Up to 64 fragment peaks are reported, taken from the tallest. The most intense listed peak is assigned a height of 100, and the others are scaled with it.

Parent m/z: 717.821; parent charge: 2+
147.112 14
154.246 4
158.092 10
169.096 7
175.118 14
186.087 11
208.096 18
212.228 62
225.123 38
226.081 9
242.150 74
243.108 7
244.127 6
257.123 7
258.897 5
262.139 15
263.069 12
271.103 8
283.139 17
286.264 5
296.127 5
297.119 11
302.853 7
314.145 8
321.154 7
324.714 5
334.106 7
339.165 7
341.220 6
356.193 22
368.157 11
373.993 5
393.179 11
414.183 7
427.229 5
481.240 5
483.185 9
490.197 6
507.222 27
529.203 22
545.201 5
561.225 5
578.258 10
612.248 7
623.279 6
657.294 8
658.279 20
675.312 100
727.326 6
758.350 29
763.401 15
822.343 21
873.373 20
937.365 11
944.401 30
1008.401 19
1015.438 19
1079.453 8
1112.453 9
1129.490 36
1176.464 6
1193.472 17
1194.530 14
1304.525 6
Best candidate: LQNAADM[+15.9949]PANMDK
Certainty: almost certain
Mods: oxidation on M7
Monoisotopic mass: 1433.6279 Da
Matched intensity: 66%
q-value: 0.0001
Measured neutral mass: 1433.627 Da
Marked peaks:
147.112 14 y1+
154.246 4 none
158.092 10 internal-NA-CO
169.096 7 internal-PA
175.118 14 none
186.087 11 internal-NA
208.096 18 none
212.228 62 none
225.123 38 b2-NH3+
226.081 9 none
242.150 74 b2+
243.108 7 internal-QN
244.127 6 y2-H2O+
257.123 7 internal-NAA
258.897 5 none
262.139 15 y2+
263.069 12 internal-DM[+15.9949]
271.103 8 none
283.139 17 internal-PAN
286.264 5 none
296.127 5 none
297.119 11 none
302.853 7 none
314.145 8 internal-QNA
321.154 7 none
324.714 5 none
334.106 7 internal-ADM[+15.9949]
339.165 7 b3-NH3+
341.220 6 none
356.193 22 b3+
368.157 11 none
373.993 5 none
393.179 11 y3+
414.183 7 internal-PANM
427.229 5 b4+
481.240 5 b5-NH3+
483.185 9 none
490.197 6 y4-NH3+
507.222 27 y4+
529.203 22 internal-PANMD
545.201 5 none
561.225 5 none
578.258 10 y5+
612.248 7 none
623.279 6 none
657.294 8 y6-H2O+
658.279 20 y6-NH3+
675.312 100 y6+
727.326 6 none
758.350 29 y7-CH4SO+
763.401 15 none
822.343 21 y7+
873.373 20 y8-CH4SO+
937.365 11 y8+
944.401 30 none
1008.401 19 y9+
1015.438 19 none
1079.453 8 y10+
1112.453 9 none
1129.490 36 y11-CH4SO+
1176.464 6 y11-NH3+
1193.472 17 none
1194.530 14 none
1304.525 6 y12-NH3+

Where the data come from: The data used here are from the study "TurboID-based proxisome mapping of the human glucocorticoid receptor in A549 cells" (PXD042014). Derived from Homo sapiens. Conditions of this sample: strain: A549; material: cells; extract: streptavidin pull-down of biotinylated proteins. The proteins underwent trypsin digestion. Recorded with HCD fragmentation (instrument: Q Exactive HF).